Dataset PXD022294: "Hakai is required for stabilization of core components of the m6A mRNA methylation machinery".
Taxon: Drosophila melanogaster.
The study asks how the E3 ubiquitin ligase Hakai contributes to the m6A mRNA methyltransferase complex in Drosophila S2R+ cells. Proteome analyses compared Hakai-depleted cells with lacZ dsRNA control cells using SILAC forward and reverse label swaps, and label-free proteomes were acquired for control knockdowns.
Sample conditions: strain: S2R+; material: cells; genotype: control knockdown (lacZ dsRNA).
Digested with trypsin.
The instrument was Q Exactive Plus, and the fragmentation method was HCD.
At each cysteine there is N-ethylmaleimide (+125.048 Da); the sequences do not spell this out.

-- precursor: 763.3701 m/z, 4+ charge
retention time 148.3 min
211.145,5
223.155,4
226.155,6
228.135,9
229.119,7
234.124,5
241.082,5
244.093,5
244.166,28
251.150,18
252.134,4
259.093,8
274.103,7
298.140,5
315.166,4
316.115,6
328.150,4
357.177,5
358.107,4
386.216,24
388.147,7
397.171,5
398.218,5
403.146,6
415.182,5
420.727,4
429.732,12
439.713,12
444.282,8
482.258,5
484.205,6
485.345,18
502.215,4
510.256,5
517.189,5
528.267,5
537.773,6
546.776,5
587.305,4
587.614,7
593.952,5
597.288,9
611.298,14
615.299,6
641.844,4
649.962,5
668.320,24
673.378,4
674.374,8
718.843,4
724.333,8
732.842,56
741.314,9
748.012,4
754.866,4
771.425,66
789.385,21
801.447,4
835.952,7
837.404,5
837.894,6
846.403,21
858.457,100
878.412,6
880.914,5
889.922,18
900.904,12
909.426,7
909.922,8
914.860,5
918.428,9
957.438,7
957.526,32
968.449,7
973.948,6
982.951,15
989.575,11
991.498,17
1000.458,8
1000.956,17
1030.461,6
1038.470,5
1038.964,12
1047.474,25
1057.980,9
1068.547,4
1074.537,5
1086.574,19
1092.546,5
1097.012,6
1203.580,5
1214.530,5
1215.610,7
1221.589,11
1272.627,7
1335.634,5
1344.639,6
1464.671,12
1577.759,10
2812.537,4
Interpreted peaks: {"244.17": "y2+ +PK", "444.28": "y4+ +SL", "674.37": "y6+ +TE", "771.43": "y7+ +P", "386.22": "y7++", "858.46": "y8+ +S", "429.73": "y8++", "957.53": "y9+ +V", "1086.57": "y10+ +E", "1215.61": "y11+ +E", "1272.63": "y12+ +G", "251.15": "b2+ +IH", "398.22": "b3+ +F", "878.41": "b7+", "439.71": "b7++", "991.50": "b8+ +L", "1092.55": "b9+ +T", "546.78": "b9++", "1221.59": "b10+ +E", "611.30": "b10++", "1335.63": "b11+ +N", "668.32": "b11++", "1464.67": "b12+ +E", "732.84": "b12++", "1577.76": "b13+ +L", "789.39": "b13++", "846.40": "b14++ +N", "889.92": "b15++ +S", "918.43": "b16++ +G", "982.95": "b17++ +E", "1047.47": "b18++ +E", "1097.01": "b19++ +V", "226.16": "y2-H2O+", "420.73": "y8-H2O++", "1074.54": "b9-H2O+", "537.77": "b9-H2O++", "1203.58": "b10-H2O+", "724.33": "b12-NH3++", "837.40": "b14-H2O++", "837.89": "b14-NH3++", "880.91": "b15-H2O++", "909.43": "b16-H2O++", "909.92": "b16-NH3++", "973.95": "b17-H2O++", "1038.47": "b18-H2O++", "1038.96": "b18-NH3++", "223.16": "a2+", "211.15": "LP internal", "228.14": "LN internal", "229.12": "DL internal", "241.08": "EE-H2O internal", "244.09": "EN internal", "259.09": "EE internal", "274.10": "SGE internal", "315.17": "LNS internal", "316.12": "GEE internal", "328.15": "PTE internal", "357.18": "NEL internal", "388.15": "NSGE internal", "403.15": "SGEE internal", "415.18": "GEEV internal", "528.27": "PTESL internal"}
Leading candidate: IHFIHDDLTENELNSGEEVSPTESLPK
Probability: 99%
Other candidates: -
Calculated mass: 3049.4516 Da
Precursor mass error: -0.1 ppm
Matched intensity: 77%
Bonds covered: 19 of 26
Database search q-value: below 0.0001
Measured neutral mass: 3049.451 Da
Residues whose order the peaks leave open: I1-H2, I4-D7, T22-E23, S24-L25, P26-K27